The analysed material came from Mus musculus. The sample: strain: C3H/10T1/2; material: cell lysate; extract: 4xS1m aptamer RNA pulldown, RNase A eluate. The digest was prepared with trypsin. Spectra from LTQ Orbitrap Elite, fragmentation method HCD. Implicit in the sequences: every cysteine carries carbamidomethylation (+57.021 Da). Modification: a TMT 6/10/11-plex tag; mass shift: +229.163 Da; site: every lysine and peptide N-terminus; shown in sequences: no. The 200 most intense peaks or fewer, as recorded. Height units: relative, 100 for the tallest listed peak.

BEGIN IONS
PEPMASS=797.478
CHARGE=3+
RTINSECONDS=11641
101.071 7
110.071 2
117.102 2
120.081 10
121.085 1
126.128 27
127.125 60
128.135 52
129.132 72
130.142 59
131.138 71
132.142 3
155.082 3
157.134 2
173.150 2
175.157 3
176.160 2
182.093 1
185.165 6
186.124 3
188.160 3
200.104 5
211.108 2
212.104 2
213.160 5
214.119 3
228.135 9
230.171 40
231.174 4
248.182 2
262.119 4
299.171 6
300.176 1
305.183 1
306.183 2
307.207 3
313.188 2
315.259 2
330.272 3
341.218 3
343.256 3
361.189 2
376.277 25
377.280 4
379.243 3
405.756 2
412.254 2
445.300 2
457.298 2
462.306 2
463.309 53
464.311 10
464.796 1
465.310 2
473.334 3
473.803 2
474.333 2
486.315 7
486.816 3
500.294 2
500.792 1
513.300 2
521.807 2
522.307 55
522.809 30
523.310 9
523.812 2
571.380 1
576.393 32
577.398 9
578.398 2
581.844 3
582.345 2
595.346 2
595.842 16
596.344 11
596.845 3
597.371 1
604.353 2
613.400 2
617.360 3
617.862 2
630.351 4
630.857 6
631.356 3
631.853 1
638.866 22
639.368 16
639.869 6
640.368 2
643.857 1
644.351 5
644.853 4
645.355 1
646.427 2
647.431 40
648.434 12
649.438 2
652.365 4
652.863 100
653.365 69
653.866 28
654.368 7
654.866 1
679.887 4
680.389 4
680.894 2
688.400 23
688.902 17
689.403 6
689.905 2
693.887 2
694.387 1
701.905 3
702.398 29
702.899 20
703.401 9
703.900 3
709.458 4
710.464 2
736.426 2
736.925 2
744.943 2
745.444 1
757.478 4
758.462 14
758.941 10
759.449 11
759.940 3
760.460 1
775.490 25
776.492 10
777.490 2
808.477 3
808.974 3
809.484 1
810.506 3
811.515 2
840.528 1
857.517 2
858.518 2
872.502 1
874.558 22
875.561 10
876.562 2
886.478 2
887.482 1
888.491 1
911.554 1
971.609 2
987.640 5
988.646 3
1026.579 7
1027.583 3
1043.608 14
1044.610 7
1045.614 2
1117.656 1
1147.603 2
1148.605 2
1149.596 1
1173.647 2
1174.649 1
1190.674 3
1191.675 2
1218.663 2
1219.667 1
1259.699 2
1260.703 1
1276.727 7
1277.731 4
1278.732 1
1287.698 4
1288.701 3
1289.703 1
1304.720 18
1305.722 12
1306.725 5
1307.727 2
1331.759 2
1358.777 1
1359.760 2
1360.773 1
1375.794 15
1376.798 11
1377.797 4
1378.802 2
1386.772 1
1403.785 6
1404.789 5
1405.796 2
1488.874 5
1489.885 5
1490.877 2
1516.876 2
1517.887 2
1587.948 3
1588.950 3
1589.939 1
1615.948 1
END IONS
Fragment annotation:
mz,ion
101.071,Q immonium
120.081,F immonium
121.085,F immonium 13C
126.128,tag reporter
127.125,tag reporter
128.135,tag reporter
129.132,tag reporter
130.142,tag reporter
131.138,tag reporter
132.142,tag reporter 13C
185.165,internal VI-CO
186.124,internal NV-CO
200.104,internal QA
213.160,internal VI
214.119,internal NV
228.135,internal VQ
230.171,tag ion
231.174,tag ion 13C
262.119,internal FN
299.171,internal VQA
300.176,internal VQA 13C
307.207,b3 2+
313.188,internal QAL
315.259,a1
341.218,internal IVQ
343.256,b1
361.189,internal FNV
376.277,y1
377.280,y1 13C
379.243,y5-H2O 2+
405.756,b5-NH3 2+
412.254,internal IVQA
445.300,y2-H2O
457.298,b2
463.309,y2
464.311,y2 13C
464.796,b6 2+
465.310,y2 13C2
513.300,b7-H2O 2+
522.307,b7 2+
522.809,b7 2+ 13C
523.310,b7 2+ 13C2
523.812,b7 2+ 13C3
576.393,y3
577.398,y3 13C
578.398,y3 13C2
595.842,b8 2+
596.344,b8 2+ 13C
596.845,b8 2+ 13C2
613.400,b3
643.857,b9-H2O 2+
644.351,b9-NH3 2+
644.853,b9-NH3 2+ 13C
645.355,b9-NH3 2+ 13C2
647.431,y4
648.434,y4 13C
649.438,y4 13C2
652.863,b9 2+
653.365,b9 2+ 13C
653.866,b9 2+ 13C2
654.368,b9 2+ 13C3
693.887,b10-NH3 2+
694.387,b10-NH3 2+ 13C
702.398,b10 2+
702.899,b10 2+ 13C
703.401,b10 2+ 13C2
703.900,b10 2+ 13C3
709.458,b4-NH3
710.464,b4-NH3 13C
757.478,y5-H2O
758.462,y5-NH3
758.941,b11 2+
759.449,b11 2+ 13C
775.490,y5
776.492,y5 13C
777.490,y5 13C2
808.477,b12 2+
808.974,b12 2+ 13C
810.506,b5-NH3
811.515,b5-NH3 13C
872.502,b13 2+
874.558,y6
875.561,y6 13C
876.562,y6 13C2
911.554,b6-NH3
987.640,y7
988.646,y7 13C
1026.579,b7-NH3
1027.583,b7-NH3 13C
1043.608,b7
1044.610,b7 13C
1045.614,b7 13C2
1173.647,b8-NH3
1174.649,b8-NH3 13C
1190.674,b8
1191.675,b8 13C
1276.727,a9
1277.731,a9 13C
1278.732,a9 13C2
1287.698,b9-NH3
1288.701,b9-NH3 13C
1289.703,b9-NH3 13C2
1304.720,b9
1305.722,b9 13C
1306.725,b9 13C2
1307.727,b9 13C3
1375.794,a10
1376.798,a10 13C
1377.797,a10 13C2
1378.802,a10 13C3
1386.772,b10-NH3
1403.785,b10
1404.789,b10 13C
1405.796,b10 13C2
1488.874,a11
1489.885,a11 13C
1490.877,a11 13C2
1516.876,b11
1517.887,b11 13C
1587.948,a12
1588.950,a12 13C
1589.939,a12 13C2
1615.948,b12
Candidates:
1. LNRLTTDFNVIVQALSK, firm
Chemical formula: C102[13C]8H186N26[15N]2O30
Calculated mass: 2389.4099 Da
Intensity explained: 85%
Bonds covered: 14 of 16
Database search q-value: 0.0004
Taxon: Mus musculus
Precursor neutral mass: 2389.412 Da
Residues whose order the peaks leave open: L4-T6